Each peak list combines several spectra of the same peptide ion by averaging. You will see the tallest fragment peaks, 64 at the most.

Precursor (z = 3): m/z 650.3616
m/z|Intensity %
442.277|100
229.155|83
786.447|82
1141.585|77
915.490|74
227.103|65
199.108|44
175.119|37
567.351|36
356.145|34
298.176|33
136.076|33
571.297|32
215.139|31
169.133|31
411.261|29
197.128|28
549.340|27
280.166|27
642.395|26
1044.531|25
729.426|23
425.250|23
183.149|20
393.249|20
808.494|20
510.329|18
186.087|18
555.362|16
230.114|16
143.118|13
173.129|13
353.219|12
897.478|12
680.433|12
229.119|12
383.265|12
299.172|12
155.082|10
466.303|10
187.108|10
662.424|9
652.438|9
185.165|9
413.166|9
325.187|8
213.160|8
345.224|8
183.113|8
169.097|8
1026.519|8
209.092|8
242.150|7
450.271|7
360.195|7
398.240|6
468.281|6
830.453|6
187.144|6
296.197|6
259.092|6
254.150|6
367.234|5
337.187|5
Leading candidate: PVTIVGLQPEEGSSIPGIR, high
Modifications: none
Calculated mass: 1948.0629 Da
Residues the ladder does not order: P1-V2, G17-I18
Ions assigned:
- internal PG, 155.08
- a2, 169.13
- y1, 175.12
- internal IV-28, 185.17
- internal TI-28, 187.14
- b2, 197.13
- internal PE-28, 199.11
- internal PE-18, 209.09
- internal IV, 213.16
- internal TI, 215.14
- internal PE, 227.10
- internal LQ, 242.15
- internal EE, 259.09
- b3-18, 280.17
- b3, 298.18
- internal GLQ, 299.17
- y3, 345.22
- internal PEE, 356.15
- a4, 383.27
- b4-18, 393.25
- internal VGLQ, 398.24
- b4, 411.26
- internal PEEG, 413.17
- y4-17, 425.25
- y4, 442.28
- b5, 510.33
- b6-18, 549.34
- y5, 555.36
- b6, 567.35
- y11^2, 571.30
- y6, 642.40
- a7, 652.44
- b7-18, 662.42
- b7, 680.43
- y7, 729.43
- y8, 786.45
- b8, 808.49
- y9-18, 897.48
- y9, 915.49
- y10-18, 1026.52
- y10, 1044.53
- y11, 1141.59

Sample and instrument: The sample analysed here came from Escherichia coli. Fragmentation mode: HCD.